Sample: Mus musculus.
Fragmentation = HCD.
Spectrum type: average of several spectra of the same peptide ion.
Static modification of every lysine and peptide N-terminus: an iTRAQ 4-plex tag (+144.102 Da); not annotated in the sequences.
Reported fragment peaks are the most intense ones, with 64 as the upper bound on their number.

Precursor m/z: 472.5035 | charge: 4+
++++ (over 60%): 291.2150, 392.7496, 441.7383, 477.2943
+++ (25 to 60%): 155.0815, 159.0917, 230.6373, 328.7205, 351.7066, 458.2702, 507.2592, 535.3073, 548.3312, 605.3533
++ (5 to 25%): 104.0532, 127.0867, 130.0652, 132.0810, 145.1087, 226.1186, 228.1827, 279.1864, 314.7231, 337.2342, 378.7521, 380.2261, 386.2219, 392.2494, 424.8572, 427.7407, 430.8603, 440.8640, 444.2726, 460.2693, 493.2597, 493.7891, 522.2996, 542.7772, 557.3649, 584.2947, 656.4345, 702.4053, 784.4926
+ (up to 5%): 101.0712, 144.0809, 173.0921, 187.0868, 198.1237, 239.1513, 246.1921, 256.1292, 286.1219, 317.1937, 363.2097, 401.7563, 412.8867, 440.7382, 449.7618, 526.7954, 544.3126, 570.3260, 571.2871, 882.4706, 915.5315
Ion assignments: 101.07 is imm(Q) | 104.05 is imm(M) | 127.09 is PG-CO internal | 145.11 is intact tag | 155.08 is PG internal | 159.09 is imm(W) | 173.09 is AT internal | 226.12 is PGA internal | 230.64 is y(2)-NH3++ | 239.15 is y(2)++ | 256.13 is TPG internal | 279.19 is b(3)-H3PO4++ | 291.22 is y(1) | 328.72 is b(4)-H3PO4++ | 351.71 is y(5)++ | 392.75 is b(5)-H3PO4++ | 441.74 is b(5)++ | 458.27 is b(6)-H3PO4++ | 460.27 is y(2)-NH3 | 477.29 is y(2) | 493.79 is b(7)-H3PO4++ | 507.26 is b(6)++ | 542.78 is b(7)++ | 544.31 is b(8)-H3PO4++ | 548.33 is y(3) | 557.36 is b(3)-H3PO4 | 584.29 is b(8)-H2O++ | 605.35 is y(4) | 656.43 is b(4)-H3PO4 | 702.41 is y(5) | 784.49 is b(5)-H3PO4 | 882.47 is b(5) | 915.53 is b(6)-H3PO4
Putative peptide: KAS[+79.9663]VQMATPGAWK
Confidence in the match: 99%
Modified residues: phosphorylation on S3; Chemical formula: C73[13C]9H136N20[15N]3O23PS; Bonds covered: 8 of 12; From protein: Supervillin (Svil, Q8K4L3); Residues: 1029-1041; Residues the ladder does not order: K1-Q5